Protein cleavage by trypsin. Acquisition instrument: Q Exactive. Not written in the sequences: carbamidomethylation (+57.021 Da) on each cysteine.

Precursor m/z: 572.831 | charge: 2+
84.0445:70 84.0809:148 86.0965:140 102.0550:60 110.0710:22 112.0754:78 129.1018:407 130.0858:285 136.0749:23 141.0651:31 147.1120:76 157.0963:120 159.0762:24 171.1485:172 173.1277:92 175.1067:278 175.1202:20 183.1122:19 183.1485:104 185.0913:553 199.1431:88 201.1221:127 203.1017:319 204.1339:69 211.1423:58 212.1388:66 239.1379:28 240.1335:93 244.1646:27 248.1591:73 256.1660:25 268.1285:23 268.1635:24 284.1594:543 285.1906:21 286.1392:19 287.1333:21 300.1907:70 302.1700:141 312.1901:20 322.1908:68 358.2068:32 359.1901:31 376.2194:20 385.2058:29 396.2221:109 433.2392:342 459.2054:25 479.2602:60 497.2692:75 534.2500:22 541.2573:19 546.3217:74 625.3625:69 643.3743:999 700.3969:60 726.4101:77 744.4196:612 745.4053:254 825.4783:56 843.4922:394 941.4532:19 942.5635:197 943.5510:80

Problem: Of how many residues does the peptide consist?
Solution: 11 residues.

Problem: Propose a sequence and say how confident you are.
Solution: TTVVTPIGQTK
Est. probability: 99%

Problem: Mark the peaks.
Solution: 147.1120 is y1, 248.1591 is y2, 376.2194 is y3, 433.2392 is y4, 546.3217 is y5, 643.3743 is y6, 322.1908 is y6++, 744.4196 is y7, 843.4922 is y8, 942.5635 is y9, 203.1017 is b2, 302.1700 is b3, 129.1018 is y1-H2O, 130.0858 is y1-NH3, 358.2068 is y3-H2O, 359.1901 is y3-NH3, 625.3625 is y6-H2O, 726.4101 is y7-H2O, 825.4783 is y8-H2O, 185.0913 is b2-H2O, 284.1594 is b3-H2O, 175.1067 is a2, 171.1485 is int. VV-CO, 173.1277 is int. TV-CO, 183.1122 is int. TV-H2O, 183.1485 is int. PI-CO, 199.1431 is int. VV, 201.1221 is int. TV, 211.1423 is int. PI, 268.1635 is int. PIG, 287.1333 is int. GQT, 300.1907 is int. TVV, 312.1901 is int. TPI, 396.2221 is int. PIGQ, 497.2692 is int. PIGQT, 84.0445 is immonium Q-NH3, 84.0809 is immonium K-NH3, 86.0965 is immonium L/I

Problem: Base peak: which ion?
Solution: The ion y6 accounts for m/z 643.3743: the last 6 residues (PIGQTK), charge 1+.

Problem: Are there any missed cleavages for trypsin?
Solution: Count: 0.

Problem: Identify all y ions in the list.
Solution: y1, y2, y3, y4, y5, y6, y7, y8 and y9.

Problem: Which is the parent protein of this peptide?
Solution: DUF7789 domain-containing protein (MEDL_66218, A0A8S3VAJ5), residues 45 to 55.